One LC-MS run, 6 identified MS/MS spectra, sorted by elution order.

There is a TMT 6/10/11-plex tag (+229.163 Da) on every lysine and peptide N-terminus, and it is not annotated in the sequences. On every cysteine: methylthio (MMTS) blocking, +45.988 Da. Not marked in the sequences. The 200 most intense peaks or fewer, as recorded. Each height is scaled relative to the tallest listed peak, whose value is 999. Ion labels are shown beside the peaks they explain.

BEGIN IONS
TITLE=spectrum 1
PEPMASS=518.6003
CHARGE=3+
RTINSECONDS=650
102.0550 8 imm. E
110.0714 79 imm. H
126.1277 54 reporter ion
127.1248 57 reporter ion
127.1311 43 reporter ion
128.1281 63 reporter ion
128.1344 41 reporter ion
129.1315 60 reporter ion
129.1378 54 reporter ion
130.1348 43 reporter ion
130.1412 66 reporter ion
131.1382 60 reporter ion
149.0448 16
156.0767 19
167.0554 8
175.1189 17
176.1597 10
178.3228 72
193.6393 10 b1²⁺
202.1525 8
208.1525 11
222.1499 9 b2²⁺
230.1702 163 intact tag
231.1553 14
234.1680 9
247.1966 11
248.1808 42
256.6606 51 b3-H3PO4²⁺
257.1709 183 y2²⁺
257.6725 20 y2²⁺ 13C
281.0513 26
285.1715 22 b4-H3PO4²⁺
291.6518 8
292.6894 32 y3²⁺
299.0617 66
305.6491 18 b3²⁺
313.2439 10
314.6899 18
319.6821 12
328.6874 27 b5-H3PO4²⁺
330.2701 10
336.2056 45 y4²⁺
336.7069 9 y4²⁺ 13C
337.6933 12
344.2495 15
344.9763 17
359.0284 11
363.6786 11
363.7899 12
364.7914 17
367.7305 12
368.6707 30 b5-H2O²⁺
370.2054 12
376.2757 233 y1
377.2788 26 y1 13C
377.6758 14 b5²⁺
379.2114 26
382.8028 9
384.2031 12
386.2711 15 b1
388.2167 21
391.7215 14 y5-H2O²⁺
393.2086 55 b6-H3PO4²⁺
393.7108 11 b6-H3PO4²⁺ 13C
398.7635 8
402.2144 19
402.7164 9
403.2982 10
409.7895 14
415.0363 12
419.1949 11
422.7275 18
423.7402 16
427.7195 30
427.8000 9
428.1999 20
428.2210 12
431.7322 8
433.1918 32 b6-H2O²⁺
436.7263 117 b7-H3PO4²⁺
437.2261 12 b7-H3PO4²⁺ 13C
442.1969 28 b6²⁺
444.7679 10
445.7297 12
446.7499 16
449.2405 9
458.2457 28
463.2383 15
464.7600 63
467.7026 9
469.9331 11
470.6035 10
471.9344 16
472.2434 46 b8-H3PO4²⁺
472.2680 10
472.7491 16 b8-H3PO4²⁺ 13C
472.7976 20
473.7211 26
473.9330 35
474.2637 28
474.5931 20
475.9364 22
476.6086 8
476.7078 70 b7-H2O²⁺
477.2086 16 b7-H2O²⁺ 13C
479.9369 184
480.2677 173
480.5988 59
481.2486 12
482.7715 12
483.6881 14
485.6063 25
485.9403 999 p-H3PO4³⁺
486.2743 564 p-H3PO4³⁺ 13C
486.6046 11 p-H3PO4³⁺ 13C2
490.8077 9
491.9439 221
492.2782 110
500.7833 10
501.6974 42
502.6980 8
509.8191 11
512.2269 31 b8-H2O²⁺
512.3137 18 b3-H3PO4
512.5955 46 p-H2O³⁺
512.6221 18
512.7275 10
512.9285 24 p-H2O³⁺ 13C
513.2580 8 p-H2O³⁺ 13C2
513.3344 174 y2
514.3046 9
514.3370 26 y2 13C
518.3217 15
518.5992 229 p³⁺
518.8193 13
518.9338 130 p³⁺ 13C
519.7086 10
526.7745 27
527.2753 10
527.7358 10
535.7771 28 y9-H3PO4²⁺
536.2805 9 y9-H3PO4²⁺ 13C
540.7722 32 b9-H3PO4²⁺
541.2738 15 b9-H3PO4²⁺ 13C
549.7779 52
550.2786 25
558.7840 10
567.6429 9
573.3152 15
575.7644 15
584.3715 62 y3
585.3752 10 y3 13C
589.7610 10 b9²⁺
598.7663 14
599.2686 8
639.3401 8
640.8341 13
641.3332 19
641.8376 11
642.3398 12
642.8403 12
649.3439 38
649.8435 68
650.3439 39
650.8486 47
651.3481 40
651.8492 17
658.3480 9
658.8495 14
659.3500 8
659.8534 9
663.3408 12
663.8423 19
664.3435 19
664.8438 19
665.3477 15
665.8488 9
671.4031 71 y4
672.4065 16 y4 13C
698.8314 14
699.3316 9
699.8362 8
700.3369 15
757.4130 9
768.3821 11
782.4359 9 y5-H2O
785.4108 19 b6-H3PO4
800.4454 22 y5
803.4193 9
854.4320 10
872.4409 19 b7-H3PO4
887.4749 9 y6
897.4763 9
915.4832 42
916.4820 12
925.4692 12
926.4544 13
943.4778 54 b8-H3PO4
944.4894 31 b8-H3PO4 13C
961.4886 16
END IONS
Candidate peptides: {"RGS[Phospho]GSESAHK": "very strong"}
Share of listed intensity explained: 61%

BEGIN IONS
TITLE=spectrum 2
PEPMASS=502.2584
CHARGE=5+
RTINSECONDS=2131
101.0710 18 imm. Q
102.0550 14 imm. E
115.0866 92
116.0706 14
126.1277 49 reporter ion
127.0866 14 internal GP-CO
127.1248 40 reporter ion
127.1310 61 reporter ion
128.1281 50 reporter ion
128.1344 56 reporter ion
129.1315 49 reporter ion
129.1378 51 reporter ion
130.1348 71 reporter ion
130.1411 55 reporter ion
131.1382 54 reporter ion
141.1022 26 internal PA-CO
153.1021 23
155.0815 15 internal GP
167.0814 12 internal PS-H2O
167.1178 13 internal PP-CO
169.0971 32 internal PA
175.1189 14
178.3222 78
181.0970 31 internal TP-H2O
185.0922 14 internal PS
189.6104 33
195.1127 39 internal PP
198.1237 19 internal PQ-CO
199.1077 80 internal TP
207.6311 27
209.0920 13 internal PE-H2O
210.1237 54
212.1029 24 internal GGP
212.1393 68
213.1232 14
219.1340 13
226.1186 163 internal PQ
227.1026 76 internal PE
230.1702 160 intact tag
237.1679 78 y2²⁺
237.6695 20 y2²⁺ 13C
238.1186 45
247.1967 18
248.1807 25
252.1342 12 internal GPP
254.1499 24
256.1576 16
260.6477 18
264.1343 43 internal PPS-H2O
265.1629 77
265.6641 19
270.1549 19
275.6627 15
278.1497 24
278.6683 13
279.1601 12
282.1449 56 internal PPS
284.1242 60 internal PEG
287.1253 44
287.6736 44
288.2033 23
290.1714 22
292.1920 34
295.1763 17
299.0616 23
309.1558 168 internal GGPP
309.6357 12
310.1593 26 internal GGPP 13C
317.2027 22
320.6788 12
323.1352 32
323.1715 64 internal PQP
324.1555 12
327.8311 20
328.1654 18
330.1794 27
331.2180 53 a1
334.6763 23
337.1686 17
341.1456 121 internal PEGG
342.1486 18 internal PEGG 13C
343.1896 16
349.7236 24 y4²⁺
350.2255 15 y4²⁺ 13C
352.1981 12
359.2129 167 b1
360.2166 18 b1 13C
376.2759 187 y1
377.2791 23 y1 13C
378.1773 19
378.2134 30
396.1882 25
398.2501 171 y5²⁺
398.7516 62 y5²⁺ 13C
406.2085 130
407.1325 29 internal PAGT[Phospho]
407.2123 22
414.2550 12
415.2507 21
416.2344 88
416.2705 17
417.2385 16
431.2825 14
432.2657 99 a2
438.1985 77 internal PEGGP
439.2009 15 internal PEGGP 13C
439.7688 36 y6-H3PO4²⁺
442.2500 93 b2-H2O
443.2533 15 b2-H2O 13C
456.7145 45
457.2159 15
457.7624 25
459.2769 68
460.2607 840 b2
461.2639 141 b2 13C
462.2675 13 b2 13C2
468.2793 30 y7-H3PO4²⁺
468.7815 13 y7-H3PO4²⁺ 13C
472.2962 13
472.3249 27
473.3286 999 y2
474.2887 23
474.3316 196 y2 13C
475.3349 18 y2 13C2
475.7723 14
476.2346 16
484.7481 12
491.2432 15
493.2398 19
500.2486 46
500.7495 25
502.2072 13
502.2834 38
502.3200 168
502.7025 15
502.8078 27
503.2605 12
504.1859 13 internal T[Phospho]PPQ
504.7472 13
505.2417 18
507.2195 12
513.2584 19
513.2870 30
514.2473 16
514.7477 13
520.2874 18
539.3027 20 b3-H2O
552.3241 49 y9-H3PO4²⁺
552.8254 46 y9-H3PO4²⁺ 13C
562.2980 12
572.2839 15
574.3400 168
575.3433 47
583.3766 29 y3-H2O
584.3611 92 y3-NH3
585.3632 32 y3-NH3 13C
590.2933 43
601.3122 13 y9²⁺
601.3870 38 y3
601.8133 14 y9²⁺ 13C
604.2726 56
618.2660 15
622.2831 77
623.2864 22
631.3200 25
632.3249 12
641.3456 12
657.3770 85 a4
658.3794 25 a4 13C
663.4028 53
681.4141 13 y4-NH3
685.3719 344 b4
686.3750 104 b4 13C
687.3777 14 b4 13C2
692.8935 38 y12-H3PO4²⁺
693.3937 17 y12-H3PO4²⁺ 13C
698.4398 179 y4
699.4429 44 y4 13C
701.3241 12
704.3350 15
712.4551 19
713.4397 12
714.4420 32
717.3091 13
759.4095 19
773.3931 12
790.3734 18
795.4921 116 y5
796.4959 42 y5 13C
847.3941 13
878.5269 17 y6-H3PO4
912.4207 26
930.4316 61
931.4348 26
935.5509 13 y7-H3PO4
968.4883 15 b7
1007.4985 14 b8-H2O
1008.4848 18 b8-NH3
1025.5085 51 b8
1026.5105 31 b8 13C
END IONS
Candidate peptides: {"ETPQPEGGPPSPAGT[Phospho]PPQPK": "very strong"}
Share of listed intensity explained: 68%

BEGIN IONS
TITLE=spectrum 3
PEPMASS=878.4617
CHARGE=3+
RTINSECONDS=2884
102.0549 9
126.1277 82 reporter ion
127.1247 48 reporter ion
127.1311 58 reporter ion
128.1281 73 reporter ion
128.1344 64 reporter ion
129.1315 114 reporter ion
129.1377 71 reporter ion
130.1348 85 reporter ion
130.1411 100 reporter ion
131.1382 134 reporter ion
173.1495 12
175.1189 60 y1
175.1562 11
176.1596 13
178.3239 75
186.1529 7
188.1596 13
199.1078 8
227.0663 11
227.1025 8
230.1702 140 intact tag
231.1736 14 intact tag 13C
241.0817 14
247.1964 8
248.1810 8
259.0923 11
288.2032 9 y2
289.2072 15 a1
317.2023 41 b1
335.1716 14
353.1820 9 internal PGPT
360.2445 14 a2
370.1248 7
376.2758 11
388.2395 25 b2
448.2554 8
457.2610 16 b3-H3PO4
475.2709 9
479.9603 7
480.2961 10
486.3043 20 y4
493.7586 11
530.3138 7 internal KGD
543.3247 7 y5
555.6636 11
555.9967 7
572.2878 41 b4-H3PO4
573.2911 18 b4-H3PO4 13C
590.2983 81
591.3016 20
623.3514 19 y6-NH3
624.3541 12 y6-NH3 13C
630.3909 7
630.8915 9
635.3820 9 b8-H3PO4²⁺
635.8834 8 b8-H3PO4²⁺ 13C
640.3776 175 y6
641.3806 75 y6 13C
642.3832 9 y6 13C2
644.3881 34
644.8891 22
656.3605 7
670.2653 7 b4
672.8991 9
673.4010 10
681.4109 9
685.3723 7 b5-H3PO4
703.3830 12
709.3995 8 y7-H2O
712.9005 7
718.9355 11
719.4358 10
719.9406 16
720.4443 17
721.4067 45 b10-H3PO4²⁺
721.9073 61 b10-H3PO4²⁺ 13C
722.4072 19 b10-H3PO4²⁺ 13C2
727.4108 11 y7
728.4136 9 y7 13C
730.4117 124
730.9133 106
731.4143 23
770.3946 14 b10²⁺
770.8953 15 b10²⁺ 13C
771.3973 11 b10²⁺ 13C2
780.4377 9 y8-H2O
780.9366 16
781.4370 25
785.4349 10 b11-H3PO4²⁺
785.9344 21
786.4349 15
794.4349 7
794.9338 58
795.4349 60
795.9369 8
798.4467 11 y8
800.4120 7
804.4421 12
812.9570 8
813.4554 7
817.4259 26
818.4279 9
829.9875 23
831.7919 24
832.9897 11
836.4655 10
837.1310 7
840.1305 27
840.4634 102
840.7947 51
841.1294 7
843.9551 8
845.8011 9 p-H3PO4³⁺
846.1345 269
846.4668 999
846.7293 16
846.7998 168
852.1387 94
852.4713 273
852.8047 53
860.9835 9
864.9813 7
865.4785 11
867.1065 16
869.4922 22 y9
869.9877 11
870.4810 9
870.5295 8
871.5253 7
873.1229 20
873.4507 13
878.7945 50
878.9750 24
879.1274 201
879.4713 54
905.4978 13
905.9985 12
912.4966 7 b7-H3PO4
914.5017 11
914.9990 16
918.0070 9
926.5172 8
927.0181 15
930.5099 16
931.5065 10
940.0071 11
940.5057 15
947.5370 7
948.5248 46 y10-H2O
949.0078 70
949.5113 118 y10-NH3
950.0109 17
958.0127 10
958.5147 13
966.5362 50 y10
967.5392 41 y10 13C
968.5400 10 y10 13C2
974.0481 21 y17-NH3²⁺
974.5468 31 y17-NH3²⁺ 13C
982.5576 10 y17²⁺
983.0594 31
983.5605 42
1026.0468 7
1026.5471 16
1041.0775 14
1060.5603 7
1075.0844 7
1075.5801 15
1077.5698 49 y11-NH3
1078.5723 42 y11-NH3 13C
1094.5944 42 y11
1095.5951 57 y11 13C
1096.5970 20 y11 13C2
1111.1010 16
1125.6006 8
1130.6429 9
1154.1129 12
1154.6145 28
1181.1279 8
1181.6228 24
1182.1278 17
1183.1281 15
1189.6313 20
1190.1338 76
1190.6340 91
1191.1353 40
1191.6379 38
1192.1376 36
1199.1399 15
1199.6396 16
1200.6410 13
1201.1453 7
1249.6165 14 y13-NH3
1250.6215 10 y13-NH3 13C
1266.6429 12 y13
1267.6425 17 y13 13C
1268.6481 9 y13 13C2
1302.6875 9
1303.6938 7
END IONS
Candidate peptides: {"SAS[Phospho]DINLKGDQPAASPGPTLR": "very strong"}
Share of listed intensity explained: 35%

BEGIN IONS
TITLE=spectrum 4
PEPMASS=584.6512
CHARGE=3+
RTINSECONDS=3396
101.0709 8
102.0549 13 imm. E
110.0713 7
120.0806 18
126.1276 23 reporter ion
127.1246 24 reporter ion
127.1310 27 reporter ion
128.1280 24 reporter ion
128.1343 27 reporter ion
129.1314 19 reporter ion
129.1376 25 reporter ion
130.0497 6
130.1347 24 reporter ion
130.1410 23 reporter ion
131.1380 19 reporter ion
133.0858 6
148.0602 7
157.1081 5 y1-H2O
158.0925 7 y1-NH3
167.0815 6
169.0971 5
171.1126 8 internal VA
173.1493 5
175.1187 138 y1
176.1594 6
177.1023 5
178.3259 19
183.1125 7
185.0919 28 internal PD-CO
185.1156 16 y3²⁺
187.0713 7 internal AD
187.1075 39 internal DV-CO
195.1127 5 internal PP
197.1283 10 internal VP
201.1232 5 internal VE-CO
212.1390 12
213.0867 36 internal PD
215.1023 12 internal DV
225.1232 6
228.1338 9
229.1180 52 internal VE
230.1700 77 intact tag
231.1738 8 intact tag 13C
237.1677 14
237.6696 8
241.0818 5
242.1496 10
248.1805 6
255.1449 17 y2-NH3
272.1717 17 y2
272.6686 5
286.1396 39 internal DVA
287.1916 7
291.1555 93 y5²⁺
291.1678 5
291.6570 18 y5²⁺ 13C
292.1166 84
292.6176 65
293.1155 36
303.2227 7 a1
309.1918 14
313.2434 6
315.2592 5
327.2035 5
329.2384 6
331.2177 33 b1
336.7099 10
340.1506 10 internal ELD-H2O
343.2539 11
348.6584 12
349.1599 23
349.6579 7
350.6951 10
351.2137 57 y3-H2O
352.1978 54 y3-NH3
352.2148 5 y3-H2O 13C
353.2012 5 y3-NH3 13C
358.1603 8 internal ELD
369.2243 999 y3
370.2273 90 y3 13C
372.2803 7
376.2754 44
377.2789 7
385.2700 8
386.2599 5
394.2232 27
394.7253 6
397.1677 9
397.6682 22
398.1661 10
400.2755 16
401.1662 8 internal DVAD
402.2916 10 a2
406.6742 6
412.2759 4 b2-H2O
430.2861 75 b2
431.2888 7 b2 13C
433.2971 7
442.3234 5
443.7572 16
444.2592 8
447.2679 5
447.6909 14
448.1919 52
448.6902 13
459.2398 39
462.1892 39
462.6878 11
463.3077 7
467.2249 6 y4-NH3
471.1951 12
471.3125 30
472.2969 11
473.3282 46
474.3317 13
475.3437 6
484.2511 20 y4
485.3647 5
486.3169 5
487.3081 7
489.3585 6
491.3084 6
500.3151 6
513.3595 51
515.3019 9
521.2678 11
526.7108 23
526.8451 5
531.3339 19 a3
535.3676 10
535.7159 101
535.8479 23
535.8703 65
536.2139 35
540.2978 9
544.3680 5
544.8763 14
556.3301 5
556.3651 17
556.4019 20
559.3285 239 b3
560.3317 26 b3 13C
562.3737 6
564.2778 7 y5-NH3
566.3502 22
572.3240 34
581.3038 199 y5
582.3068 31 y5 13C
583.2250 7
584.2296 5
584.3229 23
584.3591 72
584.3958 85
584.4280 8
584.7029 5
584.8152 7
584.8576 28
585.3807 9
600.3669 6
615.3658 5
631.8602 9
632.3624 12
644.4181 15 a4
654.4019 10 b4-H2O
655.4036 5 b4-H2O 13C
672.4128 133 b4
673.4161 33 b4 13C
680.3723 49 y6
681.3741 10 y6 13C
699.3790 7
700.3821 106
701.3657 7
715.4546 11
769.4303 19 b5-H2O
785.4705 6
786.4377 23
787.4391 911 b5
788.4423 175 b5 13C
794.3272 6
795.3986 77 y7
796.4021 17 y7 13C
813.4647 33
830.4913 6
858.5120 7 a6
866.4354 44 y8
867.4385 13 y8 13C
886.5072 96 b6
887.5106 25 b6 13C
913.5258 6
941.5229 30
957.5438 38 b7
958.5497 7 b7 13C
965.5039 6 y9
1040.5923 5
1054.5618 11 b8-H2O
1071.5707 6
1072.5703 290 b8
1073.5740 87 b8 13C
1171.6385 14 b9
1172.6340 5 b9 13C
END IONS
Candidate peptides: {"TVELDVADVPDPPR": "very strong"}
Share of listed intensity explained: 71%

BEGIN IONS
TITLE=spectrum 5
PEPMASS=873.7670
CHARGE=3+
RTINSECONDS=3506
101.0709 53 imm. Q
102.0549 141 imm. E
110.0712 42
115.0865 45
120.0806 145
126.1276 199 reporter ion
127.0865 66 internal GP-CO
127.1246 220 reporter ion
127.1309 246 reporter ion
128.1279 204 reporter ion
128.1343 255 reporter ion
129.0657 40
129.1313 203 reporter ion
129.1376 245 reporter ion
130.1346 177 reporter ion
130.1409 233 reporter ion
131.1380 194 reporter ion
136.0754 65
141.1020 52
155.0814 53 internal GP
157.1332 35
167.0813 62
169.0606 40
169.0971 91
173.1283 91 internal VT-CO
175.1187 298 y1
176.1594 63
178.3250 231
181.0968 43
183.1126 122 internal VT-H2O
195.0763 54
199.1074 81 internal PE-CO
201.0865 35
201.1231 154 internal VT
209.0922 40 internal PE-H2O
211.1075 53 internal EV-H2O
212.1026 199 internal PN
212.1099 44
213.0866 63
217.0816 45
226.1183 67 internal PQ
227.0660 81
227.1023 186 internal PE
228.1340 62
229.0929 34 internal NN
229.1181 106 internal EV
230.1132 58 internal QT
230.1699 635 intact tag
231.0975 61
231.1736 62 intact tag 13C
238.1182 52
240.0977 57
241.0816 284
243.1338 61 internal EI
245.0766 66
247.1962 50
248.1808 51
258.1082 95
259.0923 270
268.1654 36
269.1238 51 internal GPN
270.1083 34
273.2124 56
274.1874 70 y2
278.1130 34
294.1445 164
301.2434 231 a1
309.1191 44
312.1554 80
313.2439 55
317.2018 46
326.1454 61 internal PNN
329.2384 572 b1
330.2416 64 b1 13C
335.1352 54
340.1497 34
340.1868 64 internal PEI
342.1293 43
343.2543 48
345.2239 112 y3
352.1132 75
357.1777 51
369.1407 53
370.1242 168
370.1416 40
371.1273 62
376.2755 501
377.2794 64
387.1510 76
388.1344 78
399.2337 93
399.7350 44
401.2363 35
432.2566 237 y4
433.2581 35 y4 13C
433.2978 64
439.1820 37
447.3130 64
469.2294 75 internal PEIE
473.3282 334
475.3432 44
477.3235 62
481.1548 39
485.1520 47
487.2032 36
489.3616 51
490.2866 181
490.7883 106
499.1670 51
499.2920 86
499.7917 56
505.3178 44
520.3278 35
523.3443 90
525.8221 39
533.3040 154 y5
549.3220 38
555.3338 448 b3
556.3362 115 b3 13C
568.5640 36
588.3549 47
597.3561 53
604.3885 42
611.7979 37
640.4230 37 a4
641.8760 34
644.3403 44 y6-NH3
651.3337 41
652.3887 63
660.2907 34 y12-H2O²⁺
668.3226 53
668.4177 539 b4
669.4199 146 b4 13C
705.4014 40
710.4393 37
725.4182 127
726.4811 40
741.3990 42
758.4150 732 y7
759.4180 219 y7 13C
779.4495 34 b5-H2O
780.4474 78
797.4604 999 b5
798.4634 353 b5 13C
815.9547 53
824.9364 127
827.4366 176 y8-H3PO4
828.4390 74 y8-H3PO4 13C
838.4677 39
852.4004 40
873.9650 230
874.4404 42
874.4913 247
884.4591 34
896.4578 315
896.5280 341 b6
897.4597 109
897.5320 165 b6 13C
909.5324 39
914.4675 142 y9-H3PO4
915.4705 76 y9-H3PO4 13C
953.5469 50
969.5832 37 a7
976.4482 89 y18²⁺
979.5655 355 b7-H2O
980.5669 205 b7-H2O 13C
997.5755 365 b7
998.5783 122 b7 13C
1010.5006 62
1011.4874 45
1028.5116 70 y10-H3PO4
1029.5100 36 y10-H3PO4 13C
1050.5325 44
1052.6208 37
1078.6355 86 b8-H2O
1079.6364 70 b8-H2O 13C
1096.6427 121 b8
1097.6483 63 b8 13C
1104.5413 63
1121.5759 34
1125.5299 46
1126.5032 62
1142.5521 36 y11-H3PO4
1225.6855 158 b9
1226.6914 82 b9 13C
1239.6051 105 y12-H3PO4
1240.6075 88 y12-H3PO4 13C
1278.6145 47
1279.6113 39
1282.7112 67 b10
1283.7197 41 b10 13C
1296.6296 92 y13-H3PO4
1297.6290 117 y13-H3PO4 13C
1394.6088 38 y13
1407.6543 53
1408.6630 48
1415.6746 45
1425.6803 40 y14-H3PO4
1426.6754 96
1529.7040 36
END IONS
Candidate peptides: {"VPEIEVTVEGPNNSS[Phospho]PQTSAVR": "strong"}
Share of listed intensity explained: 61%

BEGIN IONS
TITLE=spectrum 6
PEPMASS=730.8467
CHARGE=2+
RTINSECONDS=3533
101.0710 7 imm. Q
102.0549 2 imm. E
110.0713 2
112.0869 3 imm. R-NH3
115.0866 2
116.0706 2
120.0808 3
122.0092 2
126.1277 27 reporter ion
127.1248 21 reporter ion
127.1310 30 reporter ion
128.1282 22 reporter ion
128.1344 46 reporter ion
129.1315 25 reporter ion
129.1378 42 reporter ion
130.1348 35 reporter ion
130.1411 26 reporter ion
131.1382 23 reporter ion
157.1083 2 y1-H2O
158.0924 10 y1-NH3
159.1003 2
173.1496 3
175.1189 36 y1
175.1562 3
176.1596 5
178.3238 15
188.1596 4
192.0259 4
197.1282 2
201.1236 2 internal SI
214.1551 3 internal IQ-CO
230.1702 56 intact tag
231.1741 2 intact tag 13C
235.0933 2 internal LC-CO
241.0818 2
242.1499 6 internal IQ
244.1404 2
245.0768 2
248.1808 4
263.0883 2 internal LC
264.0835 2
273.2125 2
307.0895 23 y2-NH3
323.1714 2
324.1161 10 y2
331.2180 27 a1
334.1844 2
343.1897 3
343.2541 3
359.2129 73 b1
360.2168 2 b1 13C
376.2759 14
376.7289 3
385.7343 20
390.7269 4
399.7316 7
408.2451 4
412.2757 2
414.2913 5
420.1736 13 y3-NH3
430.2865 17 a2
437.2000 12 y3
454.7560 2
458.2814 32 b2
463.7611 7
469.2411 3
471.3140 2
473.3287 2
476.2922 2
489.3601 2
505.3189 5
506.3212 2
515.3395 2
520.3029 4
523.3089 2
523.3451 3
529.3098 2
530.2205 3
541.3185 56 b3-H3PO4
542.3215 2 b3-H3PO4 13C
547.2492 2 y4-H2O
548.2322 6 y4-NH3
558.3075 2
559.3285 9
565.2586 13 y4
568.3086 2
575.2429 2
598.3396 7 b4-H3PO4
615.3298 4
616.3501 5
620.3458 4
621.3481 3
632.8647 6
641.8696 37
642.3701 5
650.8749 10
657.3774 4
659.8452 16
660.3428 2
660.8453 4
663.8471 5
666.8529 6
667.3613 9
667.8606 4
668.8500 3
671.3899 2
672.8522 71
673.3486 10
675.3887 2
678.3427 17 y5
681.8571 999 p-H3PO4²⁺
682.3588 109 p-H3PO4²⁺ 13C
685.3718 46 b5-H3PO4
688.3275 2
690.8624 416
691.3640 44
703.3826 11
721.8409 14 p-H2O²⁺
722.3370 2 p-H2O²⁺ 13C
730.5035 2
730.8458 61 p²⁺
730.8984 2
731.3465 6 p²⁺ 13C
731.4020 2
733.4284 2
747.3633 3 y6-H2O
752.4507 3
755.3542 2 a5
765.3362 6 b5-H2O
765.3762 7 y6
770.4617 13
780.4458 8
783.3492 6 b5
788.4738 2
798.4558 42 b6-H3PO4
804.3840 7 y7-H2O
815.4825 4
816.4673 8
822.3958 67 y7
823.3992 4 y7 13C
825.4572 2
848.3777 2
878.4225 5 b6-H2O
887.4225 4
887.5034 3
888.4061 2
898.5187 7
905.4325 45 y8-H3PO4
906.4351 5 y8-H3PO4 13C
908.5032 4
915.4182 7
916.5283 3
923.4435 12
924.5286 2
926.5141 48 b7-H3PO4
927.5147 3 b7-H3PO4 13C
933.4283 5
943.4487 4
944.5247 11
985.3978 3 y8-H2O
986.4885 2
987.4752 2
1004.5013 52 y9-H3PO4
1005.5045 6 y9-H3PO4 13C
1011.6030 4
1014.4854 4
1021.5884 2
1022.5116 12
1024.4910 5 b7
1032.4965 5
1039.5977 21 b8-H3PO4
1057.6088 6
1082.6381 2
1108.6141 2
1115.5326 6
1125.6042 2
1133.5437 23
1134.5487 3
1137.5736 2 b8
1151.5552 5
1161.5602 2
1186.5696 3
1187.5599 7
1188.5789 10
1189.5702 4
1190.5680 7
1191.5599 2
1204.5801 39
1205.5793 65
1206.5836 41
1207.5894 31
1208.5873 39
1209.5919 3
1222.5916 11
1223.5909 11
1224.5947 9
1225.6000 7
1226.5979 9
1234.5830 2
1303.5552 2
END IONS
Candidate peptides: {"EVT[Phospho]GSIQLCR": "very strong"}
Share of listed intensity explained: 63%

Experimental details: The sample derives from Mus musculus. Digest: trypsin. Instrument = Orbitrap Fusion Lumos.